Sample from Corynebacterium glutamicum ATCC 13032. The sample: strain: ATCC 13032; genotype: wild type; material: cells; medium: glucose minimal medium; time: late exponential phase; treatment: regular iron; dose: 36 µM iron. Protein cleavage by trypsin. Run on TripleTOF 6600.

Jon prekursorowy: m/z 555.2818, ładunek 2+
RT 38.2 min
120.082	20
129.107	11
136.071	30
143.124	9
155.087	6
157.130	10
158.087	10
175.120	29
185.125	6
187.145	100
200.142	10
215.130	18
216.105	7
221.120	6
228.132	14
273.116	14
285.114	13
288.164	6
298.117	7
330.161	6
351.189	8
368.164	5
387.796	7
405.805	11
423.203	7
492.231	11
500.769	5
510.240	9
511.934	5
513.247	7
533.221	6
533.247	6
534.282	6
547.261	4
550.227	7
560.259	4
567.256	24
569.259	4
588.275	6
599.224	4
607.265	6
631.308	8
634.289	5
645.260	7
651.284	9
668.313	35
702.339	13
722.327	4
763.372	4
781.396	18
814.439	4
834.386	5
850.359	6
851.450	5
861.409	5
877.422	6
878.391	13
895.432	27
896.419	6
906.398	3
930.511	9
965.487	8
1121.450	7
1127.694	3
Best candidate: TINLTGGYDR
Estimated probability: 0.99
Chemical formula: C47H76N14O17; Error: -2.0 ppm; Share of listed intensity explained: 44%; Protein match: tRNA and rRNA cytosine-C5-methylases (Cgl1599, Q8NQ48); Position in protein: 317-326; Precursor neutral mass: 1108.549 Da; Order taken from the database: T1-I2, G7-D9
Ions assigned:
175.12: y1+
187.15: a2+
273.12: y2-NH3+
492.23: y4-H2O+
510.24: y4+
550.23: y5-NH3+
567.26: y5+
651.28: y6-NH3+
668.31: y6+
763.37: y7-H2O+
781.40: y7+
877.42: y8-H2O+
878.39: y8-NH3+
895.43: y8+